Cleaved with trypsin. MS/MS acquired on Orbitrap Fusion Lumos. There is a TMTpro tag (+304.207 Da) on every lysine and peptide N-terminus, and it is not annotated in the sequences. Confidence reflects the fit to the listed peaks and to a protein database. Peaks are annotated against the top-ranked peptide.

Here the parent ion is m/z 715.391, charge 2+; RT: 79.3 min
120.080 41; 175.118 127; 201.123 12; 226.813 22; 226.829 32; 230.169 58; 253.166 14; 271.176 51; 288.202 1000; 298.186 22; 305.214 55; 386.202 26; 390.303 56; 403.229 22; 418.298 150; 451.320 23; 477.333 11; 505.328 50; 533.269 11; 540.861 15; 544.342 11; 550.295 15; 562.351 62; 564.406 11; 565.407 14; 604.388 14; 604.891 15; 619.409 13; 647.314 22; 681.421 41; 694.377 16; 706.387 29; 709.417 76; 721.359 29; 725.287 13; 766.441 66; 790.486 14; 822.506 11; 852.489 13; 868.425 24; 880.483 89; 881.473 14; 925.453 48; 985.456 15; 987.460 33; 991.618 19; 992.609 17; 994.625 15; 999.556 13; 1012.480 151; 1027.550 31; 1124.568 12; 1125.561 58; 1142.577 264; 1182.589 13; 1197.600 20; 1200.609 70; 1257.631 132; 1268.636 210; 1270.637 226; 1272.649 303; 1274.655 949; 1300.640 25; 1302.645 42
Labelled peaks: 175.12 is y1 +R, 288.20 is y2 +L, 403.23 is y3 +D, 550.30 is y4 +F, 721.36 is y6 +GN, 868.43 is y7 +F, 925.45 is y8 +G, 1012.48 is y9 +S, 418.30 is b1 +L, 505.33 is b2 +S, 562.35 is b3 +G, 709.42 is b4 +F, 766.44 is b5 +G, 880.48 is b6 +N, 1027.55 is b7 +F, 1142.58 is b8 +D, 271.18 is y2-NH3, 386.20 is y3-NH3, 533.27 is y4-NH3, 647.31 is y5-NH3, 544.34 is b3-H2O, 1124.57 is b8-H2O, 390.30 is a1, 477.33 is a2, 681.42 is a4, 852.49 is a6, 999.56 is a7, 706.39 is parent-H2O++, 120.08 is immonium F, 305.21 is tag ion
Peptide call: LSGFGNFDLR
Estimated probability: 0.99
Molecular formula: C59[13C]7H101N15[15N]2O18
Bond coverage: 9 of 9
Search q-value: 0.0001
Order not shown by the fragments: none